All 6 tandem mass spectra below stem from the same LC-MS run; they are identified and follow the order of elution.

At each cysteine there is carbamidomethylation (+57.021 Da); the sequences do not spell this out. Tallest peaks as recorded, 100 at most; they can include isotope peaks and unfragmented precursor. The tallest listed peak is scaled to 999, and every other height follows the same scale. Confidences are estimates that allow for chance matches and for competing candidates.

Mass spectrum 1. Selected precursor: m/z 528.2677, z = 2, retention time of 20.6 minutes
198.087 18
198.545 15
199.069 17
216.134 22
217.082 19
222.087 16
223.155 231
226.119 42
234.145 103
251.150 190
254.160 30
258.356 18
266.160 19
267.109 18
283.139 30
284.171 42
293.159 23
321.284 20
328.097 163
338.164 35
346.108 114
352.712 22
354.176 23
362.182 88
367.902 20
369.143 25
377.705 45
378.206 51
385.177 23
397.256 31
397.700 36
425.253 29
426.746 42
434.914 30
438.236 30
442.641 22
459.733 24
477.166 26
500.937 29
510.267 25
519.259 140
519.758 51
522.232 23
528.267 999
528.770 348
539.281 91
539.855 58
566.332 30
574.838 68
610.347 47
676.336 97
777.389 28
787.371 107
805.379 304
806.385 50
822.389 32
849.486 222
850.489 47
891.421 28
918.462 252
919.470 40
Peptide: HLEHTGFSK (near certain)
Formula: C47H70N14O14; Error: +1.2 ppm; Source protein: Iron-responsive element-binding protein 2 (IREB2, P48200); Precursor neutral mass: 1054.521 Da
Explained peaks: y2-H2O+ (216.13); a2+ (223.16); y2+ (234.15); b2+ (251.15); internal EH (267.11); b6++ (338.16); b3-H2O+ (362.18); y4+ (438.24); y8++ (459.73); precursor-H2O++ (519.26); precursor-H2O++ isotope (519.76); precursor++ (528.27); precursor++ isotope (528.77); y5+ (539.28); y6+ (676.34); y7-H2O+ (787.37); y7+ (805.38); y7+ isotope (806.39); b7+ (822.39); b8-H2O+ (891.42); y8+ (918.46); y8+ isotope (919.47)

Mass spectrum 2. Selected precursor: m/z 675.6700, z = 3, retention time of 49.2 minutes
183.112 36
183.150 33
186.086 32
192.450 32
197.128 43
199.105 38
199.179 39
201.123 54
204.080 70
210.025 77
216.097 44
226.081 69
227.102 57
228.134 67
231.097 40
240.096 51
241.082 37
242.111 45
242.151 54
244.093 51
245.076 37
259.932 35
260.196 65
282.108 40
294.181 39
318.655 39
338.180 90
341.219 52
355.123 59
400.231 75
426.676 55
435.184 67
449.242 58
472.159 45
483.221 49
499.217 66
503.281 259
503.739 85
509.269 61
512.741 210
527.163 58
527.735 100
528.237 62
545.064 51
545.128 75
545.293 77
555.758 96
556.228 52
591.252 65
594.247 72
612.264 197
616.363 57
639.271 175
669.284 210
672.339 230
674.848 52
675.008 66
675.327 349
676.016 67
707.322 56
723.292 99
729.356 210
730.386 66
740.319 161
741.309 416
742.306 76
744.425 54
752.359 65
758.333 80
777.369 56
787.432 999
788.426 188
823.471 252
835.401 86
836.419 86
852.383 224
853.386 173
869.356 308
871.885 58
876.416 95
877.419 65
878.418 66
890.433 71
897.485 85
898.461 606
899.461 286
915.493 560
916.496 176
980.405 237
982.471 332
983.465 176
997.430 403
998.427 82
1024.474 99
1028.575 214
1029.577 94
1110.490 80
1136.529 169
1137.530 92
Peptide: [Gln->pyro-Glu]-QNEKEEQQLQGNINELK (near certain)
Formula: C84H137N25O33; Error: +3.5 ppm; Source protein: Early endosome antigen 1 (EEA1, Q15075); Precursor neutral mass: 2023.988 Da
Explained peaks: internal QG (186.09); internal NE-CO (216.10); b2+ (226.08); internal NI (228.13); b4++ (242.11); internal QL (242.15); internal NE (244.09); y2+ (260.20); b3+ (355.12); b7-NH3++ (426.68); b7++ (435.18); y8-H2O++ (449.24); b4+ (483.22); b8++ (499.22); y4+ (503.28); b9++ (555.76); b5-H2O+ (594.25); b5+ (612.26); y5+ (616.36); b6-H2O+ (723.29); b6+ (741.31); b6+ isotope (742.31); y7+ (787.43); b7+ (869.36); y8-H2O+ (897.49); y8-NH3+ (898.46); y8-NH3+ isotope (899.46); y8+ (915.49); y8+ isotope (916.50); b8-NH3+ (980.41); b8+ (997.43); b8+ isotope (998.43); y9+ (1028.58); y9+ isotope (1029.58); b9+ (1110.49)

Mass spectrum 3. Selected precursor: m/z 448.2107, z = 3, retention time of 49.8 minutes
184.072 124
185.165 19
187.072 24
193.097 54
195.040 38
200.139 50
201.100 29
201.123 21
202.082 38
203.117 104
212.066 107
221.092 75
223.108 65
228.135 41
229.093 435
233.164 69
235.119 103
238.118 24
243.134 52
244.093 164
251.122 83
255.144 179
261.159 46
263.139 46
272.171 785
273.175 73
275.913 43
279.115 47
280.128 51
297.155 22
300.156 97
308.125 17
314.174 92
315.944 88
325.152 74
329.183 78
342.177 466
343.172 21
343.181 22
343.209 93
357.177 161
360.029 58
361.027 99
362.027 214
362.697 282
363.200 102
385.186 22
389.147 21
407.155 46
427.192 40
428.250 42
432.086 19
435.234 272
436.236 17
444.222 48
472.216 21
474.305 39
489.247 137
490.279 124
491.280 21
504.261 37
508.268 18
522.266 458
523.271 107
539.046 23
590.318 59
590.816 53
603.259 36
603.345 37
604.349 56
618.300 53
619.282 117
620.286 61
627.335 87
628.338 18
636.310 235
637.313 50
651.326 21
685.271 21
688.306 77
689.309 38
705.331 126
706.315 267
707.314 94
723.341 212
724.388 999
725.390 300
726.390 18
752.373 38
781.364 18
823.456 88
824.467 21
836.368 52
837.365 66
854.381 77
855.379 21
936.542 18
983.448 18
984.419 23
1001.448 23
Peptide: NNIFMSNSYPR (near certain)
Formula: C58H87N17O18S; Error: -2.5 ppm; Source protein: Myeloperoxidase (MPO, P05164); Precursor neutral mass: 1341.610 Da
Explained peaks: internal SN-H2O (184.07); internal NI-CO (200.14); a2+ (201.10); internal SN (202.08); b2-NH3+ (212.07); internal NI (228.14); b2+ (229.09); internal IF-CO (233.16); internal FM-CO (251.12); y2-NH3+ (255.14); internal IF (261.16); y2+ (272.17); y2+ isotope (273.18); internal FM (279.12); b3-NH3+ (325.15); b3+ (342.18); b3+ isotope (343.18); y3+ (435.23); y3+ isotope (436.24); b4-NH3+ (472.22); b4+ (489.25); y4-H2O+ (504.26); y4+ (522.27); y4+ isotope (523.27); b5-NH3+ (603.26); y5-H2O+ (618.30); y5-NH3+ (619.28); y5-NH3+ isotope (620.29); y5+ (636.31); y5+ isotope (637.31); y6-H2O+ (705.33); y6-NH3+ (706.32); y6-NH3+ isotope (707.31); y6+ (723.34); y7-H2O+ (836.37); y7+ (854.38); y7+ isotope (855.38); y8-NH3+ (984.42); y8+ (1001.45)

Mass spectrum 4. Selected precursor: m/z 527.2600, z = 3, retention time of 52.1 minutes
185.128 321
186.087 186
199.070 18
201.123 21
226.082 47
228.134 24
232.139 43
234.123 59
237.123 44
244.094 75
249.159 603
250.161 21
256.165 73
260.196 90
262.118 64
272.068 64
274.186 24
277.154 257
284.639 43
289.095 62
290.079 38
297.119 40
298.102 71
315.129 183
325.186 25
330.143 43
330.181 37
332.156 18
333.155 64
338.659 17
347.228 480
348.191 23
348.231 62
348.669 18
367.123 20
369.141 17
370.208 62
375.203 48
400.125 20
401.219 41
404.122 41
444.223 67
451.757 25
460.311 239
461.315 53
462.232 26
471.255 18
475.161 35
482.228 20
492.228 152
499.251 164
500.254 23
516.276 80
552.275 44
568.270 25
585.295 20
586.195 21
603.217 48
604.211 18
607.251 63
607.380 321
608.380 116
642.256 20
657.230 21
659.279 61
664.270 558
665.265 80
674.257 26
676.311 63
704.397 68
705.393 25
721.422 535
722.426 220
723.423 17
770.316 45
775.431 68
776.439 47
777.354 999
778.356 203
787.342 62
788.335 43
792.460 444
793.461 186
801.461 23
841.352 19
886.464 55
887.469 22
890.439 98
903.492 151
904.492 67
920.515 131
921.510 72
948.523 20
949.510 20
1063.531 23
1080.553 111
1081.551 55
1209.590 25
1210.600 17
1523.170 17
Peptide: AIANECQANFISIK via the M+1 peak (very likely)
Formula: C68H111N19O22S; Source protein: Transitional endoplasmic reticulum ATPase (VCP, P55072); Precursor neutral mass: 1578.758 Da (M+1 peak)
Explained peaks: b2+ (185.13); internal AN (186.09); internal IS (201.12); internal NE-H2O (226.08); internal NF-CO (234.12); internal NE (244.09); b3+ (256.17); y2+ (260.20); internal NF (262.12); internal EC-H2O (272.07); internal CQ (289.10); internal EC (290.08); internal ANE-H2O (297.12); internal ANE (315.13); internal FIS-H2O (330.18); internal ANF (333.16); y3+ (347.23); internal FIS (348.19); y3+ isotope (348.23); b4+ (370.21); internal NFI (375.20); internal NEC (404.12); y8-H2O++ (451.76); y4+ (460.31); y4+ isotope (461.32); internal NFIS (462.23); a5+ (471.26); internal ANEC (475.16); b5-NH3+ (482.23); b5+ (499.25); b5+ isotope (500.25); y5+ (607.38); y5+ isotope (608.38); b6-NH3+ (642.26); b6+ (659.28); y6-NH3+ (704.40); y6+ (721.42); y6+ isotope (722.43); y6+ 2nd isotope (723.42); b7-NH3+ (770.32); y7-NH3+ (775.43); y7-NH3+ isotope (776.44); b7+ (787.34); y7+ (792.46); y7+ isotope (793.46); b8-NH3+ (841.35); y8-NH3+ (903.49); y8-NH3+ isotope (904.49); y8+ (920.52); y9-NH3+ (1063.53); y9+ (1080.55); y9+ isotope (1081.55); y10+ (1209.59); y10+ isotope (1210.60)

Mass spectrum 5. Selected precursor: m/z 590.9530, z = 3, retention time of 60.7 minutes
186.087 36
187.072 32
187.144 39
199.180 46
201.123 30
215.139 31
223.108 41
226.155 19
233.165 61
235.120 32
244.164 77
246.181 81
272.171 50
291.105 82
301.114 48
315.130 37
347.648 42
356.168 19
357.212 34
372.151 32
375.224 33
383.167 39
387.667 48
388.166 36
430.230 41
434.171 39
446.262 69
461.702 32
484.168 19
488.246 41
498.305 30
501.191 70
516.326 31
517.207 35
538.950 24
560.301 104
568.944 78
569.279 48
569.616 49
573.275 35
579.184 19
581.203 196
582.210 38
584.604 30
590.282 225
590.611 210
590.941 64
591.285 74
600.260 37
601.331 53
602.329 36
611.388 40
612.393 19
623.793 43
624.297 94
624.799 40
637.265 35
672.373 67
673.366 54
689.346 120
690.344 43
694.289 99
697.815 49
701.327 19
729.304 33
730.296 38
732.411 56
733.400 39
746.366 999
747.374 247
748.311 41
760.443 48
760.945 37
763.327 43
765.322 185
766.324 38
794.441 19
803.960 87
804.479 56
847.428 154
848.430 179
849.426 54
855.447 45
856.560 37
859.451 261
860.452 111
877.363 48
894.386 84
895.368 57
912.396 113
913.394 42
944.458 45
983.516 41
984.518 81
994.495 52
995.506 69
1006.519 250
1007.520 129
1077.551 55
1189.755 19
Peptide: MTSNM[Oxidation]LAFLGENAEVK (very likely)
Formula: C75H123N19O26S2; Error: +2.5 ppm; Source protein: Endoplasmic reticulum aminopeptidase 2 (ERAP2, Q6P179); Precursor neutral mass: 1769.837 Da
Explained peaks: internal NA (186.09); internal GE (187.07); y2+ (246.18); internal GEN (301.11); internal ENA (315.13); y3-H2O+ (357.21); internal GENA (372.15); y3+ (375.22); y8++ (430.23); b4+ (434.17); y4+ (446.26); b5-CH4SO+ (517.21); y5+ (560.30); precursor-CH4SO+++ (569.62); b5+ (581.20); b5+ isotope (582.21); y6+ (689.35); y6+ isotope (690.34); b6+ (694.29); b7-CH4SO+ (701.33); y7+ (746.37); y7+ isotope (747.37); b7+ (765.32); b7+ isotope (766.32); y8+ (859.45); y8+ isotope (860.45); b8-H2O+ (894.39); b8-NH3+ (895.37); b8+ (912.40); b8+ isotope (913.39); y9+ (1006.52); y9+ isotope (1007.52); y10+ (1077.55)

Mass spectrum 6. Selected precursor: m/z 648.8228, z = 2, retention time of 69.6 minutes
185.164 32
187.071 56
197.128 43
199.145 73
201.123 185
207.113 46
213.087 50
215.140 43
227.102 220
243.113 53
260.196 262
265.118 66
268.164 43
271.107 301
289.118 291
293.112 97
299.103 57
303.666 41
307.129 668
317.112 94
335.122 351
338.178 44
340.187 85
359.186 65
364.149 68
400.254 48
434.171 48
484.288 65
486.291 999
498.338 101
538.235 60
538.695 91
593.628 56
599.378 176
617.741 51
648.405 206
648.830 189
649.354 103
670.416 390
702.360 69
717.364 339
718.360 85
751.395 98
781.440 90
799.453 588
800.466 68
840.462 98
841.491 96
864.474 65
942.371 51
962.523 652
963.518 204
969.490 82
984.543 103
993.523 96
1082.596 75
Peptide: [Acetyl]-EYYEALPELK (near certain)
Formula: C61H89N11O20; Error: +1.9 ppm; Source protein: Glycogen phosphorylase, liver form (PYGL, P06737); Precursor neutral mass: 1295.631 Da
Explained peaks: internal PE (227.10); y2+ (260.20); internal YE-CO (265.12); internal YE (293.11); a2+ (307.13); b2-H2O+ (317.11); b2+ (335.12); internal LPE (340.19); internal YEA (364.15); y4+ (486.29); y5+ (599.38); y6+ (670.42); y7-H2O+ (781.44); y7+ (799.45); y8+ (962.52)

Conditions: The biological material was derived from Homo sapiens. The study asks which proteins released by acute myeloid leukemia blasts, as soluble secretome or in extracellular vesicles such as exosomes, might mediate apoptosis resistance in the bone marrow microenvironment. This part holds Q Exactive runs of AML exosome preparations. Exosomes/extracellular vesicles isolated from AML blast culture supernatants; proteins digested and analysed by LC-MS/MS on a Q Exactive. Sample conditions: material: exosomes (extracellular vesicles) from AML blasts; clinical group: acute myeloid leukemia; method: LC-MS/MS, Q Exactive. The proteins underwent trypsin digestion. The technique used to fragment the peptides was HCD.